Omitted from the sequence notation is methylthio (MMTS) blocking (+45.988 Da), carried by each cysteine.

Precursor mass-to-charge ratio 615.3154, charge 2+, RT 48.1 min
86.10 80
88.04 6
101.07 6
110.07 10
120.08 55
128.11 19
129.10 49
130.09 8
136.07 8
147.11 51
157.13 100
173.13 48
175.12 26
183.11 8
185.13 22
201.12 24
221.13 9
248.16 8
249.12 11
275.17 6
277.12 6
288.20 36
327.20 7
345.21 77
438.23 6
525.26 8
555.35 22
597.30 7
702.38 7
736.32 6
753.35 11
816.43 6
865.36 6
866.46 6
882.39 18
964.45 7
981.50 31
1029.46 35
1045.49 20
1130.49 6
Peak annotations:
y1	147.11
y2	248.16
y3	345.21
y5	555.35
y6	702.38
y9	1045.49
b2	185.13
y1-H2O	129.10
y1-NH3	130.09
y3-H2O	327.20
y8-CH4SO	866.46
y9-CH4SO	981.50
b9-H2O	964.45
a2	157.13
Imm-L/I	86.10
Imm-D	88.04
Peptide call: AIDNNM(+15.99)PLPTK (confidence 0.99)
Modifications: oxidation on M6; Formula: C52H88N14O18S; Explained intensity: 57%; Bonds covered: 6 of 10; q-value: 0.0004; Taxon: Saccharomyces cerevisiae; Observed mass: 1228.616 Da; Residues whose order the peaks leave open: A1-I2, D3-N5, P7-L8

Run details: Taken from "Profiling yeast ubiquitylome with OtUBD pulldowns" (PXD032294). The sample was taken from Saccharomyces cerevisiae. Experimental condition: material: whole cell lysate, affinity pulldown eluate; medium: YPD; time: mid-exponential phase. Peptides were generated by digestion with trypsin. Measured on Q Exactive.